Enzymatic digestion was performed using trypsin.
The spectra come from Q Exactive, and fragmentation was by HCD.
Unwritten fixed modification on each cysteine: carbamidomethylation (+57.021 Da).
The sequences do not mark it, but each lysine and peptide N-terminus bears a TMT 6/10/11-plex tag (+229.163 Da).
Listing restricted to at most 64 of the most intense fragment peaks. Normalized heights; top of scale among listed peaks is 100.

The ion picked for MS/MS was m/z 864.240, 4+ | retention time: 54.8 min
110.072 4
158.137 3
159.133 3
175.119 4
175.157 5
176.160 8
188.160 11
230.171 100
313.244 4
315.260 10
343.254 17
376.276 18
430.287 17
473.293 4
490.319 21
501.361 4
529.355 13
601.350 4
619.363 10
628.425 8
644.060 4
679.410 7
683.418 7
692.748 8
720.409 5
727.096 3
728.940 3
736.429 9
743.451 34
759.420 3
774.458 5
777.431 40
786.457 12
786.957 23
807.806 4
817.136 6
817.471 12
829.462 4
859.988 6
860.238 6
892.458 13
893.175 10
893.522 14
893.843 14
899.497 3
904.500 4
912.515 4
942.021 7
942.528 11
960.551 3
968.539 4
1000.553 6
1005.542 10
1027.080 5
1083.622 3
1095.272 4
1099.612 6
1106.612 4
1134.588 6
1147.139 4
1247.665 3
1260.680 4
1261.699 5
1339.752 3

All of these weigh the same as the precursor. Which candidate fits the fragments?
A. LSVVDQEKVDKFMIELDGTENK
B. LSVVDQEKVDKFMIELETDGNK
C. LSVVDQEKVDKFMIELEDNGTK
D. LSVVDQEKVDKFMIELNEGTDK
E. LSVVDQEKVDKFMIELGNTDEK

The peptide is LSVVDQEKVDKFMIELDGTENK (A).

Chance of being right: 99%
Peak annotations: intact tag (230.17) | a1 (315.26) | b1 (343.25) | y1 (376.28) | b2 (430.29) | y2-NH3 (473.29) | y2 (490.32) | a3 (501.36) | b3 (529.36) | y3-H2O (601.35) | y3 (619.36) | b4 (628.43) | b8++ (679.41) | b12+++ (692.75) | y4 (720.41) | b9++ (728.94) | b13+++ (736.43) | b5 (743.45) | y5-H2O (759.42) | y5 (777.43) | b10++ (786.46) | b10++ M+1 (786.96) | b15+++ (817.14) | b15+++ M+1 (817.47) | prec-NH3++++ (859.99) | prec-NH3++++ M+1 (860.24) | y6 (892.46) | b17+++ (893.18) | y17+++ (904.50) | y12++ (942.02) | y12++ M+1 (942.53) | b7 (1000.55) | y7 (1005.54) | y8 (1134.59) | y9 (1247.67)